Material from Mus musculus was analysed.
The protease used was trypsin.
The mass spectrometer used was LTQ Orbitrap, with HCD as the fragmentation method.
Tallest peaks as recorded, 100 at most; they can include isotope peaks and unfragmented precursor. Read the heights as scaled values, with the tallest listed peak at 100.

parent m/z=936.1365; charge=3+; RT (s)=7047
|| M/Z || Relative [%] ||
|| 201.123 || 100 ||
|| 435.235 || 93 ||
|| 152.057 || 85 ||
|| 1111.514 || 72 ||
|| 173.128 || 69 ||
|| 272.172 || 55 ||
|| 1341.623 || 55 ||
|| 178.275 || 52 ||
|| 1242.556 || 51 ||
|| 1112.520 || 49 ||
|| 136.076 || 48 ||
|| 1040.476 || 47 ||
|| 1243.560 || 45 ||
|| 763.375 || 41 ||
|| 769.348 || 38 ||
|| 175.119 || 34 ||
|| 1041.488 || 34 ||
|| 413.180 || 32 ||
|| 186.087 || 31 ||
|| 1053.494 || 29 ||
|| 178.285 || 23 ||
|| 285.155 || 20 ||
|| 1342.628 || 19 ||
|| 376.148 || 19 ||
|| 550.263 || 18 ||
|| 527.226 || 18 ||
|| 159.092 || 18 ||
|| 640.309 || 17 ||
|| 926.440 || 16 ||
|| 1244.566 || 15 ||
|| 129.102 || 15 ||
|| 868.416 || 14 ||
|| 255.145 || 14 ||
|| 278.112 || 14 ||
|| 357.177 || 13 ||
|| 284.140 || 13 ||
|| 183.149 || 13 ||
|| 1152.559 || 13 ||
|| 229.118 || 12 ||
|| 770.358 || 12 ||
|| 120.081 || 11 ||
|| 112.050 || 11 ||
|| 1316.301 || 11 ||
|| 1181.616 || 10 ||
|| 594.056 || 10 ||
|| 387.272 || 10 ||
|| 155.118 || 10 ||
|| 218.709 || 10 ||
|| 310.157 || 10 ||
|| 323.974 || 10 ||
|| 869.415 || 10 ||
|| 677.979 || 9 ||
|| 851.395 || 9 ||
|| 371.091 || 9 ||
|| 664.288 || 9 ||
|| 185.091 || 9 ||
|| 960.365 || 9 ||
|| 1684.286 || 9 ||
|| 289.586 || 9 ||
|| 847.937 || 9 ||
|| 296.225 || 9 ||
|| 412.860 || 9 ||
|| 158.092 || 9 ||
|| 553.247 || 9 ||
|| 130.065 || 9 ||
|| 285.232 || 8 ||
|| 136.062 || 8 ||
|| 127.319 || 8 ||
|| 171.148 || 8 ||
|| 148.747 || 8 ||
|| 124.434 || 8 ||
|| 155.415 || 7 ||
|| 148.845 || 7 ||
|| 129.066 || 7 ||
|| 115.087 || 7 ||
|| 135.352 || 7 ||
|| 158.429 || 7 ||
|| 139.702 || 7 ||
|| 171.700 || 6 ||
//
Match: TVIPWENLEVGQVVMANYNVDYPR - 0.99
Mods: none
Chemical formula: C127H192N32O38S
Calculated mass: 2805.3796 Da
Explained intensity: 66%
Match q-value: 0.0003
From protein: E3 ubiquitin-protein ligase UHRF1 (Uhrf1, Q8VDF2)
Position in protein: 206-229
Protein's organism: Mus musculus
Observed mass: 2805.388 Da
Assignments:
136.076 → Imm-Y
158.092 → y1-NH3+
159.092 → Imm-W
173.128 → a2+
175.119 → y1+
186.087 → GQ internal
201.123 → b2+
229.118 → EV internal
255.145 → y2-NH3+
272.172 → y2+
278.112 → NY internal
284.140 → PW internal
285.155 → VGQ internal
357.177 → ENL internal
376.148 → DYP internal
413.180 → PWE internal
435.235 → y3+
527.226 → PWEN internal
550.263 → y4+
640.309 → PWENL internal
763.375 → y6+
769.348 → PWENLE internal
926.440 → y7+
1040.476 → y8+
1041.488 → y8+ isotope
1111.514 → y9+
1112.520 → y9+ isotope
1181.616 → b10+
1242.556 → y10+
1243.560 → y10+ isotope
1244.566 → y10+ 2nd isotope
1341.623 → y11+
1342.628 → y11+ isotope